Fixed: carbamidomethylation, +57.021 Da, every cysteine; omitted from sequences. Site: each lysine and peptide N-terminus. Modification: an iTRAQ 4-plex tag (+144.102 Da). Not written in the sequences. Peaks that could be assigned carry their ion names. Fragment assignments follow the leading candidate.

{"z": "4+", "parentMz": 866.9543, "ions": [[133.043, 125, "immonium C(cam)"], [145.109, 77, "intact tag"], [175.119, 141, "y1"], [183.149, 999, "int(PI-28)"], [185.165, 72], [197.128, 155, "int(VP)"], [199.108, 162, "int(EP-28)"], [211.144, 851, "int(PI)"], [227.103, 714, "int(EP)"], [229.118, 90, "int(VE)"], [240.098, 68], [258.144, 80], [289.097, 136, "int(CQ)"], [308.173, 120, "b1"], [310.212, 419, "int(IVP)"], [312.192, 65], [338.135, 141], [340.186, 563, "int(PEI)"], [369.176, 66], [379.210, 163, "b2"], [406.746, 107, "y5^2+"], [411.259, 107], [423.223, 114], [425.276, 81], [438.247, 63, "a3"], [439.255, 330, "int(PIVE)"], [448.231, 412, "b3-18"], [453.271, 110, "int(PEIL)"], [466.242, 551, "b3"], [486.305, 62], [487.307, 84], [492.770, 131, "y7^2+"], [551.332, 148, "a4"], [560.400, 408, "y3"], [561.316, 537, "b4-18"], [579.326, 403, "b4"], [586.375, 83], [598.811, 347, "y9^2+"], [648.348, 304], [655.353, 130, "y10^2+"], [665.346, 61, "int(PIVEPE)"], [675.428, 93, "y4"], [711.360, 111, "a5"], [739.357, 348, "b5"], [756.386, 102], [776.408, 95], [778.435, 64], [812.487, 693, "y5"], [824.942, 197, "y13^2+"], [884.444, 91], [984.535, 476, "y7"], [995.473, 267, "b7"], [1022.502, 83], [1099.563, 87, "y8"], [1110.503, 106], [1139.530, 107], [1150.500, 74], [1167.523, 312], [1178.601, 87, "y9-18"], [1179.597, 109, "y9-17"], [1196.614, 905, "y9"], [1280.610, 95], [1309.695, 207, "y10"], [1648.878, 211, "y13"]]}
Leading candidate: YASICQQNGIVPIVEPEILPDGDHDLKR
Certainty: 99%
Alternative assignments: none in contention
Modified residues: only the fixed ones | Elemental formula: C147[13C]6H246N40[15N]2O47S | Calculated mass: 3463.8013 Da | Explained intensity: 83% | Backbone bonds with an ion: 15 of 27 | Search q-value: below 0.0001

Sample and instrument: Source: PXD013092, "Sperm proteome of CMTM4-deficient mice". The sample material stems from Mus musculus. Digested with trypsin. The peptides were measured on Q Exactive.